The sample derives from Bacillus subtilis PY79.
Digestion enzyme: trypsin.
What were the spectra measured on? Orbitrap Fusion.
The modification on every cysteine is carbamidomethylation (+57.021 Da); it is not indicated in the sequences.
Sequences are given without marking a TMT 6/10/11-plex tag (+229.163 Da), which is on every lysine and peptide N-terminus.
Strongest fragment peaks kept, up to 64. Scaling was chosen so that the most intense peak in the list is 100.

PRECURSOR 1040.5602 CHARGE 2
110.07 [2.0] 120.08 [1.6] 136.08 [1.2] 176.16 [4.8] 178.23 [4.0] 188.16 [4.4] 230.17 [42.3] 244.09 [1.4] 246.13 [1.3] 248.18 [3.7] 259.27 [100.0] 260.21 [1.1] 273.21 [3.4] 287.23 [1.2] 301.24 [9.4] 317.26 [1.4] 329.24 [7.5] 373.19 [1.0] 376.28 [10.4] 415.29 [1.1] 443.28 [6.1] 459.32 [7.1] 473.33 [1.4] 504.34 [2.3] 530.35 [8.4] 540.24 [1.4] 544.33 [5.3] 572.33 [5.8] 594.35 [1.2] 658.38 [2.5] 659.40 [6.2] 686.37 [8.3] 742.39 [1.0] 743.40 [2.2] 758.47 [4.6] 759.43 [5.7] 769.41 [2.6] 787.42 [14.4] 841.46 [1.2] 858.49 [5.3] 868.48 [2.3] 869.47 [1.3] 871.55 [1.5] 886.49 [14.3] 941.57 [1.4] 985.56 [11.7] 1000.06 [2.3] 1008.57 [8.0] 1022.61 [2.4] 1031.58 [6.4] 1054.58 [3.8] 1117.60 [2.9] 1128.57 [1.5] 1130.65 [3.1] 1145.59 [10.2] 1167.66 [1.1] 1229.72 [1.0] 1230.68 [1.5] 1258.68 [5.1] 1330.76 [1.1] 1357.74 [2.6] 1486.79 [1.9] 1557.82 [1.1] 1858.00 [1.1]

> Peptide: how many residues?
14 residues long.

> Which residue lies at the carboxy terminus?
Lysine (K)

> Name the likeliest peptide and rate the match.
VNENTVVCIVEAM[+15.9949]K 99%

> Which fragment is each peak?
y1 +K (376.28) | y3 +AM[+15.9949] (594.35) | b1 +V (329.24) | b2 +N (443.28) | b3 +E (572.33) | b4 +N (686.37) | b5 +T (787.42) | b6 +V (886.49) | b7 +V (985.56) | b8 +C (1145.59) | b9 +I (1258.68) | b10 +V (1357.74) | b11 +E (1486.79) | b12 +A (1557.82) | y2-CH4SO (459.32) | y3-CH4SO (530.35) | y4-CH4SO (659.40) | y5-CH4SO (758.47) | y6-CH4SO (871.55) | y7-CH4SO (1031.58) | y8-CH4SO (1130.65) | y9-CH4SO (1229.72) | b5-H2O (769.41) | b6-H2O (868.48) | b6-NH3 (869.47) | b8-NH3 (1128.57) | a1 (301.24) | a2 (415.29) | a3 (544.33) | a4 (658.38) | a5 (759.43) | a6 (858.49) | a8 (1117.60) | a9 (1230.68) | precursor-CH4SO^2+ (1008.57) | internal VCI (373.19) | intact tag (230.17)